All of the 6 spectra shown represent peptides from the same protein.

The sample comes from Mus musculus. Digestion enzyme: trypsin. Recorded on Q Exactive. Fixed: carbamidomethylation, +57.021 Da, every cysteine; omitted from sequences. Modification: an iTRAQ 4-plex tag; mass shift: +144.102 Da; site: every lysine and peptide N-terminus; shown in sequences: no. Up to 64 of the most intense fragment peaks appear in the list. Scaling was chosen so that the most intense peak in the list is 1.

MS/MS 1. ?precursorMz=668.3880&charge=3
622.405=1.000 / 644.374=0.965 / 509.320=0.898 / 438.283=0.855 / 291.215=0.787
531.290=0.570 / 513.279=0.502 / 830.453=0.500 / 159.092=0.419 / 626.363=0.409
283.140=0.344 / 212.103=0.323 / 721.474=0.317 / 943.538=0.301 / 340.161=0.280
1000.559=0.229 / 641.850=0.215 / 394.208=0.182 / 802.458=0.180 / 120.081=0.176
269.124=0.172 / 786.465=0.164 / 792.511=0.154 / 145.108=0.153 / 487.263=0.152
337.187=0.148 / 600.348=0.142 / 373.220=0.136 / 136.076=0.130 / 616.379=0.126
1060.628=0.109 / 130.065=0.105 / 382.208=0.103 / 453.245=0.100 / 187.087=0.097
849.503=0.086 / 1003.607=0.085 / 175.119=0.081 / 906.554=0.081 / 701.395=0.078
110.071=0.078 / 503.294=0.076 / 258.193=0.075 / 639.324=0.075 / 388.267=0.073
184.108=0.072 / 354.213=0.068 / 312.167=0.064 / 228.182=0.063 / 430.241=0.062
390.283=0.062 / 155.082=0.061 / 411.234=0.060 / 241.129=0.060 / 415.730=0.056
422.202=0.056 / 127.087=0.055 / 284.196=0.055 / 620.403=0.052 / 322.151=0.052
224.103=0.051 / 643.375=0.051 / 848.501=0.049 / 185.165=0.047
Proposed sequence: LDGTIWLGPNAVLAFK
Confidence: 0.99
Peak annotations: 291.215 -> y1 +K | 438.283 -> y2 +F | 509.320 -> y3 +A | 622.405 -> y4 +L | 721.474 -> y5 +V | 792.511 -> y6 +A | 906.554 -> y7 +N | 1003.607 -> y8 +P | 1060.628 -> y9 +G | 258.193 -> b1 +L | 373.220 -> b2 +D | 430.241 -> b3 +G | 531.290 -> b4 +T | 644.374 -> b5 +I | 830.453 -> b6 +W | 943.538 -> b7 +L | 1000.559 -> b8 +G | 513.279 -> b4-H2O | 626.363 -> b5-H2O | 503.294 -> a4 | 616.379 -> a5 | 802.458 -> a6 | 127.087 -> int(GP-CO) | 155.082 -> int(GP) | 184.108 -> int(PN-CO) | 212.103 -> int(PN) | 269.124 -> int(GPN) | 283.140 -> int(PNA) | 284.196 -> int(AVL) | 340.161 -> int(GPNA) | 382.208 -> int(LGPN) | 120.081 -> imm. F | 159.092 -> imm. W | 145.108 -> intact tag

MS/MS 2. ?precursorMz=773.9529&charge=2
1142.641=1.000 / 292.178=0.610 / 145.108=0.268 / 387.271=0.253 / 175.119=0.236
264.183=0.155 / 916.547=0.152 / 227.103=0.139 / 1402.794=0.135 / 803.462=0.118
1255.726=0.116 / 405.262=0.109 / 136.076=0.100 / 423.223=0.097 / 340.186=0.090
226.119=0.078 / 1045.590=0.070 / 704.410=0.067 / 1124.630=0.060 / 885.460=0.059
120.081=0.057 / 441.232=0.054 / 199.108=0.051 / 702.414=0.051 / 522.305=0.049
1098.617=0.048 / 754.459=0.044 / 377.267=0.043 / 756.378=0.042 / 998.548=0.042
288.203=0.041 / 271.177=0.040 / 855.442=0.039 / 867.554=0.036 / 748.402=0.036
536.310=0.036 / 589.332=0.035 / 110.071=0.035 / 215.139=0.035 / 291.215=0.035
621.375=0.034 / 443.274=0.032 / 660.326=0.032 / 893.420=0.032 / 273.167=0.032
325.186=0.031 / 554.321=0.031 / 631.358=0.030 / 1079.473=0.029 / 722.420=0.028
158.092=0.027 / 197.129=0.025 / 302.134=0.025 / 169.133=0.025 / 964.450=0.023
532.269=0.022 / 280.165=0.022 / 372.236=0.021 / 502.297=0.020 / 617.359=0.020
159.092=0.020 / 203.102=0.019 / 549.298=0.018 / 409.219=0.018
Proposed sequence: FIPEITISDVLR
Confidence: 0.99
Peak annotations: 175.119 -> y1 +R | 288.203 -> y2 +L | 387.271 -> y3 +V | 502.297 -> y4 +D | 589.332 -> y5 +S | 702.414 -> y6 +I | 803.462 -> y7 +T | 916.547 -> y8 +I | 1142.641 -> y10 +PE | 1255.726 -> y11 +I | 292.178 -> b1 +F | 405.262 -> b2 +I | 631.358 -> b4 +PE | 158.092 -> y1-NH3 | 271.177 -> y2-NH3 | 1124.630 -> y10-H2O | 264.183 -> a1 | 377.267 -> a2 | 197.129 -> int(IT-H2O) | 199.108 -> int(PE-CO) | 215.139 -> int(IT) | 227.103 -> int(PE) | 302.134 -> int(SDV) | 340.186 -> int(IPE) | 441.232 -> int(PEIT) | 554.321 -> int(PEITI) | 120.081 -> imm. F | 145.108 -> intact tag

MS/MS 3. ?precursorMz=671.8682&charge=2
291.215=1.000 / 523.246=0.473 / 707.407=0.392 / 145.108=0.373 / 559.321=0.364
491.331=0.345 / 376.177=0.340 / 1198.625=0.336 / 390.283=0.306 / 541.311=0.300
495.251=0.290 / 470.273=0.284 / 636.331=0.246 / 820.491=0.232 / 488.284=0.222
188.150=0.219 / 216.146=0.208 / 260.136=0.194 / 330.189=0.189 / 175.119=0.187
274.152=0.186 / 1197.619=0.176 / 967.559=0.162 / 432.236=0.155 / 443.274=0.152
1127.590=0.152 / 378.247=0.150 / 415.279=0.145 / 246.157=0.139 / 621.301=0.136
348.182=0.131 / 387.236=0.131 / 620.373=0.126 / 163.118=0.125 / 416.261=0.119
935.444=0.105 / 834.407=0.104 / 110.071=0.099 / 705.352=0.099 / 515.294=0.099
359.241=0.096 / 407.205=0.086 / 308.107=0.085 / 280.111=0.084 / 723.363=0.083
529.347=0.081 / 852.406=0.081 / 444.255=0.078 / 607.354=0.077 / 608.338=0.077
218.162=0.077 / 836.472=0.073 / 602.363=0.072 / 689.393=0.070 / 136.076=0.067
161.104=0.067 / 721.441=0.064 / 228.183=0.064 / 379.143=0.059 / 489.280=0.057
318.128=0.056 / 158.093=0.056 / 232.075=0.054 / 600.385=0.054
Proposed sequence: ACFLSETVK
Confidence: 0.99
Peak annotations: 291.215 -> y1 +K | 390.283 -> y2 +V | 491.331 -> y3 +T | 620.373 -> y4 +E | 707.407 -> y5 +S | 820.491 -> y6 +L | 967.559 -> y7 +F | 1127.590 -> y8 +C | 216.146 -> b1 +A | 376.177 -> b2 +C | 523.246 -> b3 +F | 636.331 -> b4 +L | 723.363 -> b5 +S | 852.406 -> b6 +E | 602.363 -> y4-H2O | 689.393 -> y5-H2O | 705.352 -> b5-H2O | 935.444 -> b7-H2O | 188.150 -> a1 | 348.182 -> a2 | 495.251 -> a3 | 608.338 -> a4 | 280.111 -> int(CF-CO) | 308.107 -> int(CF) | 318.128 -> int(SET) | 145.108 -> intact tag

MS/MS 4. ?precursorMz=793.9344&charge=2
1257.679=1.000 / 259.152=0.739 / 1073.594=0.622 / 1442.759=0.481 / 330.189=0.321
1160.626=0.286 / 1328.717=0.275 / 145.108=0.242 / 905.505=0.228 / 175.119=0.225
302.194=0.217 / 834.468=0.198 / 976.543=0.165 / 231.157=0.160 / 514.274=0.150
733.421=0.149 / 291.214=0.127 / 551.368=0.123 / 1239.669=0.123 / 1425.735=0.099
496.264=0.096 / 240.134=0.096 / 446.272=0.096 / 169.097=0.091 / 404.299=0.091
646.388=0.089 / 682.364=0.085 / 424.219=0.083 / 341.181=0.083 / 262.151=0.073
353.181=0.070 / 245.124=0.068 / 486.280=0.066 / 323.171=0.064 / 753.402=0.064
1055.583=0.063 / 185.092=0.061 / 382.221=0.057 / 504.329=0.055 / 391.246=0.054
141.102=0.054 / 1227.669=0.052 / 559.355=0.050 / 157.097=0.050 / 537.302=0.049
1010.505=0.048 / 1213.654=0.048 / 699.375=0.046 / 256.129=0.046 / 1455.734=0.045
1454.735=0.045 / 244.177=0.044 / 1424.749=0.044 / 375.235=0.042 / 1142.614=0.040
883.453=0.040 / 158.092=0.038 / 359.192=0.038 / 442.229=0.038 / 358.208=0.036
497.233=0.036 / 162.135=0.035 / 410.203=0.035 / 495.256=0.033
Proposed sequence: NAPSPAATSSLAISR
Confidence: 0.99
Peak annotations: 175.119 -> y1 +R | 262.151 -> y2 +S | 375.235 -> y3 +I | 446.272 -> y4 +A | 559.355 -> y5 +L | 646.388 -> y6 +S | 733.421 -> y7 +S | 834.468 -> y8 +T | 905.505 -> y9 +A | 976.543 -> y10 +A | 1073.594 -> y11 +P | 537.302 -> y11^2 | 1160.626 -> y12 +S | 1257.679 -> y13 +P | 1328.717 -> y14 +A | 259.152 -> b1 +N | 330.189 -> b2 +A | 514.274 -> b4 +PS | 682.364 -> b6 +PA | 753.402 -> b7 +A | 158.092 -> y1-NH3 | 245.124 -> y2-NH3 | 358.208 -> y3-NH3 | 1055.583 -> y11-H2O | 1142.614 -> y12-H2O | 1239.669 -> y13-H2O | 496.264 -> b4-H2O | 1010.505 -> b10-H2O | 231.157 -> a1 | 302.194 -> a2 | 486.280 -> a4 | 141.102 -> int(AP-CO) | 157.097 -> int(PS-CO) | 169.097 -> int(AP) | 185.092 -> int(PS) | 240.134 -> int(PAA) | 256.129 -> int(APS) | 341.181 -> int(PAAT) | 353.181 -> int(APSP) | 359.192 -> int(SSLA) | 424.219 -> int(PSPAA) | 145.108 -> intact tag

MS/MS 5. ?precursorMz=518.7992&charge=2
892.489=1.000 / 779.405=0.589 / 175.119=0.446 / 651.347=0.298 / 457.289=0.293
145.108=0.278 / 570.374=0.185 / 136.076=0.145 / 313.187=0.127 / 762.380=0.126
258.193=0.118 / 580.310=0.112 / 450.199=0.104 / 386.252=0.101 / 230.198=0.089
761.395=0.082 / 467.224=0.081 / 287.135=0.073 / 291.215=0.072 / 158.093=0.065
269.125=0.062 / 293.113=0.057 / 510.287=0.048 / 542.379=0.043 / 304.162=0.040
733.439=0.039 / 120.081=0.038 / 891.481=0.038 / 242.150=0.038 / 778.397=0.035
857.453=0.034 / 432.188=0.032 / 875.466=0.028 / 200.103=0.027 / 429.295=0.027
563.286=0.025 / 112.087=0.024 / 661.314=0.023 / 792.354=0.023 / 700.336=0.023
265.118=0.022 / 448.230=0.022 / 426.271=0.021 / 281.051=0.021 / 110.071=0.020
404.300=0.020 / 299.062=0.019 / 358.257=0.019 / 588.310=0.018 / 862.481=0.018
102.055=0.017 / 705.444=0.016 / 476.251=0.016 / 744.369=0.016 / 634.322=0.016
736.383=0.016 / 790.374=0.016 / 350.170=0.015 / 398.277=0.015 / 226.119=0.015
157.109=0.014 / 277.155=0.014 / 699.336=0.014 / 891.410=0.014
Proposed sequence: LQALYER
Confidence: 0.99
Peak annotations: 175.119 -> y1 +R | 304.162 -> y2 +E | 467.224 -> y3 +Y | 580.310 -> y4 +L | 651.347 -> y5 +A | 779.405 -> y6 +Q | 258.193 -> b1 +L | 386.252 -> b2 +Q | 457.289 -> b3 +A | 570.374 -> b4 +L | 733.439 -> b5 +Y | 862.481 -> b6 +E | 157.109 -> y1-H2O | 158.093 -> y1-NH3 | 287.135 -> y2-NH3 | 450.199 -> y3-NH3 | 563.286 -> y4-NH3 | 634.322 -> y5-NH3 | 761.395 -> y6-H2O | 762.380 -> y6-NH3 | 230.198 -> a1 | 358.257 -> a2 | 429.295 -> a3 | 542.379 -> a4 | 705.444 -> a5 | 510.287 -> parent-NH3^2 | 200.103 -> int(QA) | 265.118 -> int(YE-CO) | 277.155 -> int(LY) | 293.113 -> int(YE) | 313.187 -> int(QAL) | 476.251 -> int(QALY) | 102.055 -> imm. E | 112.087 -> imm. R-NH3 | 136.076 -> imm. Y | 145.108 -> intact tag

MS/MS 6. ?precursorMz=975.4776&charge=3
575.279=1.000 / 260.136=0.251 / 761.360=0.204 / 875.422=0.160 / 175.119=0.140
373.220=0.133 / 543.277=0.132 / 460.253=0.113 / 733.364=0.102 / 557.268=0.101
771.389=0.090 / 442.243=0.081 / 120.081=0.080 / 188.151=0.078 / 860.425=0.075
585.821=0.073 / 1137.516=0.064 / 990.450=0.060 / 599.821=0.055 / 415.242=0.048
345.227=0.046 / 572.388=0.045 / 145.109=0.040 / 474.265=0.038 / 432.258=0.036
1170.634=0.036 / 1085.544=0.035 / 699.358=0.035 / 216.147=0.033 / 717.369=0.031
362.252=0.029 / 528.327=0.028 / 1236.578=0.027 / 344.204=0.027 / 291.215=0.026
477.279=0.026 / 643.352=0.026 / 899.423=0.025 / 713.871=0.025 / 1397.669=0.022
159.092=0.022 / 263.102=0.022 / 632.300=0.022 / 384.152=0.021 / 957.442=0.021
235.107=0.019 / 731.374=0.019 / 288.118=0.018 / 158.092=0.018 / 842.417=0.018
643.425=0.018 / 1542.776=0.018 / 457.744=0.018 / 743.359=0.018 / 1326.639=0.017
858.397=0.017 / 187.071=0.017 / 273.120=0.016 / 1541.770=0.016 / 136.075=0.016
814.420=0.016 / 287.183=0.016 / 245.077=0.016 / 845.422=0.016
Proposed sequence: AQALDRDGNLVEDFVFDGGTGEIADR
Confidence: 0.99
Peak annotations: 175.119 -> y1 +R | 474.265 -> y4 +IAD | 875.422 -> y9 | 990.450 -> y10 +D | 1137.516 -> y11 +F | 1236.578 -> y12 +V | 216.147 -> b1 +A | 344.204 -> b2 +Q | 415.242 -> b3 +A | 528.327 -> b4 +L | 643.352 -> b5 +D | 457.744 -> b7^2 +RD | 1085.544 -> b9 +GN | 543.277 -> b9^2 | 599.821 -> b10^2 +L | 713.871 -> b12^2 +VE | 1541.770 -> b13 +D | 771.389 -> b13^2 | 158.092 -> y1-NH3 | 273.120 -> y2-NH3 | 858.397 -> y9-NH3 | 188.151 -> a1 | 288.118 -> int(TGE) | 120.081 -> imm. F | 145.109 -> intact tag | 1542.776 -> b13+i

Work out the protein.
L-2-hydroxyglutarate dehydrogenase, mitochondrial (L2hgdh, Q91YP0).

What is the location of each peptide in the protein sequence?
LQALYER (150-156), LDGTIWLGPNAVLAFK (320-335), ACFLSETVK (376-384), FIPEITISDVLR (389-400), AQALDRDGNLVEDFVFDGGTGEIADR (407-432), NAPSPAATSSLAISR (438-452).

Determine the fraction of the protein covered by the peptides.
85/464 residues (18%).